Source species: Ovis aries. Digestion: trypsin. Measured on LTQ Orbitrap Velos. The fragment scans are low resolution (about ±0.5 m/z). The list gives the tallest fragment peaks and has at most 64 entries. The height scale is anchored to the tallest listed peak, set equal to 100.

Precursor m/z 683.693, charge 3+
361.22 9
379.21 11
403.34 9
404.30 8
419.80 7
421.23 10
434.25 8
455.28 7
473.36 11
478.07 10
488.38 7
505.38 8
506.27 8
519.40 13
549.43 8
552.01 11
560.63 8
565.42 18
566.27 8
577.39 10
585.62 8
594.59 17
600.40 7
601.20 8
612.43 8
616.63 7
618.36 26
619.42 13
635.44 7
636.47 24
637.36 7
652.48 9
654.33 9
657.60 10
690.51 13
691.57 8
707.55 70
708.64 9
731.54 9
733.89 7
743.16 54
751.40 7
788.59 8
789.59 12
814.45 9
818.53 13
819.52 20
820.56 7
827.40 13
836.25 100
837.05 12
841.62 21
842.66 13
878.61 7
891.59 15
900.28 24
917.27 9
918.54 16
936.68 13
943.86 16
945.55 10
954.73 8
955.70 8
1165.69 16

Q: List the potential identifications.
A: YSQWAGSVTDLPEVIKQK
Confidence: 99%
Lower-ranked matches: nothing close

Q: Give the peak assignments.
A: b3-H2O = 361.22 | b3 = 379.21 | y3 = 403.34 | y8(2+) = 478.07 | b4 = 565.42 | b4+i = 566.27 | b5-H2O = 618.36 | b5-H2O+i = 619.42 | y11(2+) = 635.44 | b5 = 636.47 | b5+i = 637.36 | y13(2+) = 707.55 | y14(2+) = 743.16 | y15(2+) = 836.25 | y7 = 841.62 | y7+i = 842.66 | y16(2+) = 900.28 | y8-H2O = 936.68 | y17(2+) = 943.86 | y8 = 954.73

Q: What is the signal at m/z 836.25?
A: What appears at m/z 836.25 is y15(2+), namely the last 15 residues (WAGSVTDLPEVIKQK), charge 2+.

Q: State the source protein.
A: Complement component C7 (JEQ12_006895, A0A836CUA1), residues 403 to 420 (shared; other genes: 1).

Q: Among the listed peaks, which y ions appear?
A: y3, y7, y8, y11, y13, y14, y15, y16 and y17.

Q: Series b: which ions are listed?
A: b3, b4 and b5.